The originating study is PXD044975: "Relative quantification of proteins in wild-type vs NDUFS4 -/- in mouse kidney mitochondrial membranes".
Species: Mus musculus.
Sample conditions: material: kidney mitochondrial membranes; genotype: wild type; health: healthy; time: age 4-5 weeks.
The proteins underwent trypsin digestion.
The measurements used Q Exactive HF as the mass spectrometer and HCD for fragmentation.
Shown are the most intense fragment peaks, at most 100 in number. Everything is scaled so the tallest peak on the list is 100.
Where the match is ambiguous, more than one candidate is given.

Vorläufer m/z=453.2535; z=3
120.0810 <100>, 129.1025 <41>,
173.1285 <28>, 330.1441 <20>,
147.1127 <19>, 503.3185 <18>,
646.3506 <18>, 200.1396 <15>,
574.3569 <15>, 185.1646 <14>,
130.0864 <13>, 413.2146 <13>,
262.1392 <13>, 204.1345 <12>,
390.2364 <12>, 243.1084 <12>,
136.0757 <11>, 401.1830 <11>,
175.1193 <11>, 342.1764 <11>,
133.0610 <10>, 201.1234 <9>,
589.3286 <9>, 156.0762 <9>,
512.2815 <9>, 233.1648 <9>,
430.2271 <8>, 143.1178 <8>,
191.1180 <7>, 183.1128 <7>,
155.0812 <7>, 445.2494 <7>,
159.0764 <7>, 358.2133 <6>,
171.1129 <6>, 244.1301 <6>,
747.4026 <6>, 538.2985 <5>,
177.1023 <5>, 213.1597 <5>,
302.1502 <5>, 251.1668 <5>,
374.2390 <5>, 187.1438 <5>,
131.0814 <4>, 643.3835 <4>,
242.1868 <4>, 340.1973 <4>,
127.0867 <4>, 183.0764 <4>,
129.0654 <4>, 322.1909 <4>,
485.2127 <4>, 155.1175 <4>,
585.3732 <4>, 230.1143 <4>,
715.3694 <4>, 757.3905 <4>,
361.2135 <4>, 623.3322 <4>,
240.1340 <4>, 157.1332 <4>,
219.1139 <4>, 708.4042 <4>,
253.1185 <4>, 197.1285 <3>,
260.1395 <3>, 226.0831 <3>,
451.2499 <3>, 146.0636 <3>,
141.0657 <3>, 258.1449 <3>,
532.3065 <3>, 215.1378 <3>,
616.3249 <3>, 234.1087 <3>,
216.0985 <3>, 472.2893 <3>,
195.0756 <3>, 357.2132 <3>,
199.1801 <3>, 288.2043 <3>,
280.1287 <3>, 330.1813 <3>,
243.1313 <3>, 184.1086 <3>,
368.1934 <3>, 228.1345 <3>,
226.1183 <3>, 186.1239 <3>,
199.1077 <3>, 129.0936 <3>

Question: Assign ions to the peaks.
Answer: 147.1127 -> y1, 204.1345 -> y2, 374.2390 -> y4, 532.3065 -> y6, 589.3286 -> y7, 646.3506 -> y8, 747.4026 -> y9, 243.1084 -> b2, 342.1764 -> b3, 413.2146 -> b4, 512.2815 -> b5, 129.1025 -> y1-H2O, 130.0864 -> y1-NH3, 186.1239 -> y2-H2O, 357.2132 -> y4-NH3, 258.1449 -> y6-NH3^2, 226.0831 -> b2-NH3

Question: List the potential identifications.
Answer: NQVAVVTGGGTGIGK (confidence 99%)

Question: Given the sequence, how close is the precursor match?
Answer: The theoretical value, m/z 453.2527, yields a relative error of +1.9 ppm.